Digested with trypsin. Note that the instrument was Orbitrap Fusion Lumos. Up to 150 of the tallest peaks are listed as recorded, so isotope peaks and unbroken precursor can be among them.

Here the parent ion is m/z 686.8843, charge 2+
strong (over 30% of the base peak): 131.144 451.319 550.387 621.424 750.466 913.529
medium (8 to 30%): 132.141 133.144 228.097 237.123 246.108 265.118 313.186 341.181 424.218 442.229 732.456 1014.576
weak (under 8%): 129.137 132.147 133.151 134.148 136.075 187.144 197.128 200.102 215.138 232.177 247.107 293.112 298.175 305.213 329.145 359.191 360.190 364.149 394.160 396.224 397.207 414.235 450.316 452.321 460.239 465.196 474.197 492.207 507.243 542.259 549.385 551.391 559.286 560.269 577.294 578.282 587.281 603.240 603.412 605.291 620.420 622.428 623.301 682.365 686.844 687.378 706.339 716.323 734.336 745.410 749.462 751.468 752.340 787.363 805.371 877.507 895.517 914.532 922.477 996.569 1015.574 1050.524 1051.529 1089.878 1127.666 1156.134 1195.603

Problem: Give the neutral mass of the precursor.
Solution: The neutral mass is 1371.754 Da, from (m/z − 1.00728) × 2.

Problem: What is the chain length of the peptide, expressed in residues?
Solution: The peptide has 10 residues.

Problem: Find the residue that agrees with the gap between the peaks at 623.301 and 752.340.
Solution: Gap 129.039: glutamate (E), residue mass 129.043.

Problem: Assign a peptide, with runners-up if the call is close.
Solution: SGTLTYEAVK[TMTpro] 0.99

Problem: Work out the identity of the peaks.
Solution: y(1) = 451.319, y(2) = 550.387, y(3) = 621.424, y(4) = 750.466, y(5) = 913.529, y(6) = 1014.576, y(7) = 1127.666, b(3) = 246.108, b(4) = 359.191, b(5) = 460.239, b(6) = 623.301, b(7) = 752.340, y(3)-H2O = 603.412, y(4)-H2O = 732.456, y(5)-H2O = 895.517, y(6)-H2O = 996.569, b(3)-H2O = 228.097, b(4)-H2O = 341.181, b(5)-H2O = 442.229, b(6)-H2O = 605.291, b(7)-H2O = 734.336, b(8)-H2O = 805.371, int TL-CO = 187.144, int TL-H2O = 197.128, int TL = 215.138, int TY-CO = 237.123, int TY-H2O = 247.107, int TY = 265.118, int YE = 293.112, int YEA = 364.149, int TYE = 394.160, int TYEA = 465.196, int LTYE = 507.243, Imm-Y = 136.075, cleaved tag = 305.213, reporter ion = 129.137, reporter ion = 131.144, reporter ion = 132.141, reporter ion = 132.147, reporter ion = 133.144, reporter ion = 133.151, reporter ion = 134.148, y(1)+i = 452.321, y(2)+i = 551.391, y(3)+i = 622.428, y(4)+i = 751.468, y(5)+i = 914.532, y(6)+i = 1015.574

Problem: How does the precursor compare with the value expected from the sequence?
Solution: Using the theoretical m/z of 686.8858, one obtains an error of -2.2 ppm.

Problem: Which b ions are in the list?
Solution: b3, b4, b5, b6 and b7.

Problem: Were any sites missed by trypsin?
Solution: No.